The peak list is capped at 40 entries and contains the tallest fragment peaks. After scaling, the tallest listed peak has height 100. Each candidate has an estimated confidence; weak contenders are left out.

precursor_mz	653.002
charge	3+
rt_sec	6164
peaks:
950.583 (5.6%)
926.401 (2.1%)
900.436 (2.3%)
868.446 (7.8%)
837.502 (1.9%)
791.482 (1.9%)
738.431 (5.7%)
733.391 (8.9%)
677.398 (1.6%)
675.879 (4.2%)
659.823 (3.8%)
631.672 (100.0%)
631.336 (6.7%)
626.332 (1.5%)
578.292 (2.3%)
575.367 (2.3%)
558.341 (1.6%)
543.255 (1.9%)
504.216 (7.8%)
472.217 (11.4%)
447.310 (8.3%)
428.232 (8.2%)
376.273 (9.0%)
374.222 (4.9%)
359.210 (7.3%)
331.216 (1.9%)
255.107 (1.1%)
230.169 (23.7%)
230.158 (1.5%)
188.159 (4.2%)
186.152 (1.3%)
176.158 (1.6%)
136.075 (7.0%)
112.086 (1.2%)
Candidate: [TMT6plex]-M[Oxidation]DDREDLVYQAK[TMT6plex] (0.99)
Modified residues: a TMT 6/10/11-plex tag on the N-terminus, oxidation on M1 and a TMT 6/10/11-plex tag on K12; Formula: C78[13C]8H139N19[15N]2O28S; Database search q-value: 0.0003; Stretches of unproven order: M1-D2, R4-D6
Fragment assignments: 112.086 -> imm R-NH3, 136.075 -> imm Y, 230.169 -> tag ion, 376.273 -> y1, 428.232 -> b2-CH4SO, 447.310 -> y2, 504.216 -> b6^2, 543.255 -> b3-CH4SO, 558.341 -> y3-NH3, 575.367 -> y3, 631.672 -> precursor-CH4SO^3, 675.879 -> y9^2, 733.391 -> y10^2, 738.431 -> y4, 837.502 -> y5, 950.583 -> y6

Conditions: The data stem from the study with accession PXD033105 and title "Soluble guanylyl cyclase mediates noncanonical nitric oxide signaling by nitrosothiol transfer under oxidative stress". The study's record names Mus musculus and Rattus norvegicus. The digestion used trypsin. Instrument used: Q Exactive HF.